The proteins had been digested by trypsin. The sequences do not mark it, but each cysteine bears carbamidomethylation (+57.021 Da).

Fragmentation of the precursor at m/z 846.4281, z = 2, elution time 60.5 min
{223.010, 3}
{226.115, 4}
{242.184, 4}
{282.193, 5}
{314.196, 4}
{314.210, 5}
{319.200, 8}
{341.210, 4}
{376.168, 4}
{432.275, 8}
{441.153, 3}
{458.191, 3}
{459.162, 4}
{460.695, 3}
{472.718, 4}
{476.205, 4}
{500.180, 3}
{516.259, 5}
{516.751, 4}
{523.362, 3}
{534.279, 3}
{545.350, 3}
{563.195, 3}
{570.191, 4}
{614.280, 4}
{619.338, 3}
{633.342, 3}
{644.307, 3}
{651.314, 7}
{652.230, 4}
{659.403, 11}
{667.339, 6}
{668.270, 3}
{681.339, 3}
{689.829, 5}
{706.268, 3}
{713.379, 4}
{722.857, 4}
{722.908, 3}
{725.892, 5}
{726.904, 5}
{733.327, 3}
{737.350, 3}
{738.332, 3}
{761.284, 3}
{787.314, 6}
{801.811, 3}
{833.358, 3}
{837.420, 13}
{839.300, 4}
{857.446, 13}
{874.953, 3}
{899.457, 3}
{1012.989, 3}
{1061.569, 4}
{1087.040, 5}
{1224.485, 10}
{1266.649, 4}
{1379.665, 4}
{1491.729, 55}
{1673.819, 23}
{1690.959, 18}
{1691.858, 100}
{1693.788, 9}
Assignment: TVLDSDCELNILTAK
Probability correct: 50%
Other possibilities: TVIDSDCELNILTAK (50%)
The I/L forms fit the peaks equally well.
Measured neutral mass: 1690.842 Da
Peak identities, taking the likeliest candidate:
314.210 → b3+
319.200 → y3+
432.275 → y4+
516.259 → b5+
659.403 → y6+
689.829 → y12++
837.420 → precursor-H2O++
1061.569 → y9+
1491.729 → y13+
1691.858 → precursor+